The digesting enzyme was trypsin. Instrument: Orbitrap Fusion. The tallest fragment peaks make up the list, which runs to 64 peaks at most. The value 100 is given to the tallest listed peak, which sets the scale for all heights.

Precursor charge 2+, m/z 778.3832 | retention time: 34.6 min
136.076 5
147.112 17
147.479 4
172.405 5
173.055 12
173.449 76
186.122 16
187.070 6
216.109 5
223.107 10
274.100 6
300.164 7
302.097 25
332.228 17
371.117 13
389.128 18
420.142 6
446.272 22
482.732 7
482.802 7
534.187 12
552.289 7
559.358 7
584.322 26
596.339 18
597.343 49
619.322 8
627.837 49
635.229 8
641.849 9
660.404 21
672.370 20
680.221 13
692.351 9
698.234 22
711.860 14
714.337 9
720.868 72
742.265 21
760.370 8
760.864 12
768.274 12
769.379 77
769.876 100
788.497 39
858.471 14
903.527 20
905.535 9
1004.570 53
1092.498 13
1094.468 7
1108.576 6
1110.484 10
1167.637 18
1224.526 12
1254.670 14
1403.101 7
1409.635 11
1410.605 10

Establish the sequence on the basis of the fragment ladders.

The precursor ion (m/z 778.3832, charge 2+) has a neutral mass of 1554.752 Da.

y-ion series, C-terminus onward, starting at 19.018 (water plus a proton):
y1 147.112: +128.094 = K
y3 332.228: +185.116 = a gap that could be G + K
y4 446.272: +114.044 = N
y5 559.358: +113.086 = L/I
y6 660.404: +101.046 = T
y7 788.497: +128.093 = K
y8 903.527: +115.030 = D
y9 1004.570: +101.043 = T
y10 1167.637: +163.067 = Y
y11 1254.670: +87.033 = S
Intact peptide (MH+) less the final y ion: 301.09 = a gap that could be D + W

Stepping through the b ions from the N-terminus, beginning from a proton (1.007):
b2 173.055: +172.048 = a gap that could be D + G
b3 302.097: +129.042 = E
b4 389.128: +87.031 = S
b? 768.274: +379.146 = residues left unassigned
b? 1110.484: +342.210 = residues left unassigned
b? 1224.526: +114.042 = N
b? 1409.635: +185.109 = a gap that could be G + K
From the final b ion to the full peptide (MH+, water subtracted): 128.11 = K

Putting the steps together: <172.048>ESYTDKTLN<185.109>K. This is not a full sequence. I and L are not distinguished.

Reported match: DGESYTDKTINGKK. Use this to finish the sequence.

DG accounts for the 172.048 gap (calc. 172.048).
GK accounts for the 185.109 gap (calc. 185.116).
Peptide mass: 1554.753 Da (calculated).

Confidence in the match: 99%
Assigned peaks: 147.11 [y1+]; 332.23 [y3+]; 446.27 [y4+]; 559.36 [y5+]; 660.40 [y6+]; 788.50 [y7+]; 903.53 [y8+]; 1004.57 [y9+]; 1167.64 [y10+]; 584.32 [y10++]; 1254.67 [y11+]; 627.84 [y11++]; 692.35 [y12++]; 720.87 [y13++]; 173.06 [b2+]; 302.10 [b3+]; 389.13 [b4+]; 768.27 [b7+]; 1110.48 [b10+]; 1224.53 [b11+]; 1409.64 [b13+]; 619.32 [y11-NH3++]; 711.86 [y13-H2O++]; 371.12 [b4-H2O+]; 534.19 [b5-H2O+]; 635.23 [b6-H2O+]; 1092.50 [b10-H2O+]; 274.10 [a3+]; 769.38 [precursor-H2O++]; 769.88 [precursor-NH3++]; 186.12 [int(GK)]; 187.07 [int(GE)]; 300.16 [int(NGK)]; 136.08 [imm Y]